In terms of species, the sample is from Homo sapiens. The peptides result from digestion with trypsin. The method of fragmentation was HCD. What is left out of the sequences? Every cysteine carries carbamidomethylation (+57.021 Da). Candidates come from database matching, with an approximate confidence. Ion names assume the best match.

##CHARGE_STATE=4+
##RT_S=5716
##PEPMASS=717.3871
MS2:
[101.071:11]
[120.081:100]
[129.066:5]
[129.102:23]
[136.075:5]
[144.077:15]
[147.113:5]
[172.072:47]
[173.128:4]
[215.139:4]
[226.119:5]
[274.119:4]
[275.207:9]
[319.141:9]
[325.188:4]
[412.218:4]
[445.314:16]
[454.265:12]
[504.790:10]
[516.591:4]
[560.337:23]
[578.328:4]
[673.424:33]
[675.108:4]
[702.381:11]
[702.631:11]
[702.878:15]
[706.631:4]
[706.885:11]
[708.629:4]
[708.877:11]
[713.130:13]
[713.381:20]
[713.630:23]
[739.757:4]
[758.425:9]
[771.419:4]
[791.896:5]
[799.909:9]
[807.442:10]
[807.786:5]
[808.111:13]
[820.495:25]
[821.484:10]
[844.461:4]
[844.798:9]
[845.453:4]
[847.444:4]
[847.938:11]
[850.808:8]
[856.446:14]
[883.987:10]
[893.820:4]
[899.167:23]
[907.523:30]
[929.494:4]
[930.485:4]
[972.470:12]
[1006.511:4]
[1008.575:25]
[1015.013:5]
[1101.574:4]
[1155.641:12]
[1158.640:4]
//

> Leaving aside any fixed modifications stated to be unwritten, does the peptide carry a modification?
Yes, the peptide carries carbamylation on the N-terminus.

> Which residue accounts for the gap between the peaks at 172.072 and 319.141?
Spacing 147.069 -> phenylalanine (F), residue mass 147.068.

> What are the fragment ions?
immonium Q = 101.071, immonium F = 120.081, y1-H2O = 129.102, a1 = 144.077, y1 = 147.113, b1 = 172.072, PQ internal = 226.119, y2 = 275.207, b2 = 319.141, PQV internal = 325.188, PQVS internal = 412.218, y4 = 445.314, y8^2 = 454.265, y9^2 = 504.790, y5 = 560.337, y10^2 = 578.328, y6 = 673.424, precursor-NH3^4 = 713.130, y13-NH3^2 = 713.381, y21^3 = 758.425, b14^2 = 799.909, y22^3 = 807.442, y7 = 820.495, b15-H2O^2 = 847.444, b15-NH3^2 = 847.938, b15^2 = 856.446, y16^2 = 883.987, y24^3 = 899.167, y8 = 907.523, b8 = 972.470, y9 = 1008.575, b18-H2O^2 = 1015.013, y10 = 1155.641

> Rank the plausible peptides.
[Carbamyl]-QFQFGHALKPQVSSIFTSFLDGLKK, firm, 99%

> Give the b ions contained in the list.
b1, b2, b8, b14 and b15.